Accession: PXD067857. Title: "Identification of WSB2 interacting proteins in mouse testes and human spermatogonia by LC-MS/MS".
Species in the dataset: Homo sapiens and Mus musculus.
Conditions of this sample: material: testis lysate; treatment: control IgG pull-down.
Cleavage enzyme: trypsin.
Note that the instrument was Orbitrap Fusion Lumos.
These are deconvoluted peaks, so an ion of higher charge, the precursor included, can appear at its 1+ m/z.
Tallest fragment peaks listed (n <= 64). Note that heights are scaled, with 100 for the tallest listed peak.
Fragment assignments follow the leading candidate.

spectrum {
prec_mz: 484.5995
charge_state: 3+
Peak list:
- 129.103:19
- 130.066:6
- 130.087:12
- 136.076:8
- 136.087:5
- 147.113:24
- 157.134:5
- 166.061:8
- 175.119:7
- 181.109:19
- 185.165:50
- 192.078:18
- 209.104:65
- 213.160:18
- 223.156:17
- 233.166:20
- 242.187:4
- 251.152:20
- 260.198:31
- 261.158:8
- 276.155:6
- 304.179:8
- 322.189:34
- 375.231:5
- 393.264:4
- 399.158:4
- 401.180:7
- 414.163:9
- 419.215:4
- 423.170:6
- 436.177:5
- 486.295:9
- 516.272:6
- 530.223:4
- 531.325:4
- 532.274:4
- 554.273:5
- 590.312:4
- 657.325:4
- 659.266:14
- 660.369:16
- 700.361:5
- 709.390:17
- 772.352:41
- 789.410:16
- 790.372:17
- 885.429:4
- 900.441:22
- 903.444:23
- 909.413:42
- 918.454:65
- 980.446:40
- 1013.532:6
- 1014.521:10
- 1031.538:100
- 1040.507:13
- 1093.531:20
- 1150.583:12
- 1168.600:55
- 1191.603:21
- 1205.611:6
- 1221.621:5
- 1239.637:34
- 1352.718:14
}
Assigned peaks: 129.103 y1-H2O, 130.087 y1-NH3, 147.113 y1, 181.109 int. AH-CO, 185.165 a2, 209.104 int. AH, 213.160 b2, 223.156 int. HL-CO, 242.187 y2-H2O, 251.152 int. HL, 260.198 y2, 322.189 int. LAH, 401.180 int. ERD, 516.272 y8^2+, 530.223 int. EERD, 531.325 y4, 660.369 y5, 789.410 y6, 900.441 y7-H2O, 918.454 y7, 1013.532 y8-H2O, 1014.521 y8-NH3, 1031.538 y8, 1150.583 y9-H2O, 1168.600 y9, 1221.621 y10-H2O, 1239.637 y10, 1352.718 y11
ID: VLAHLEEERDLK 99%
Mods: none; Monoisotopic mass: 1450.7780 Da; Backbone bonds with an ion: 10 of 11; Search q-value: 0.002; Termini: one end was not made by the enzyme; Residues the ladder does not order: R9-D10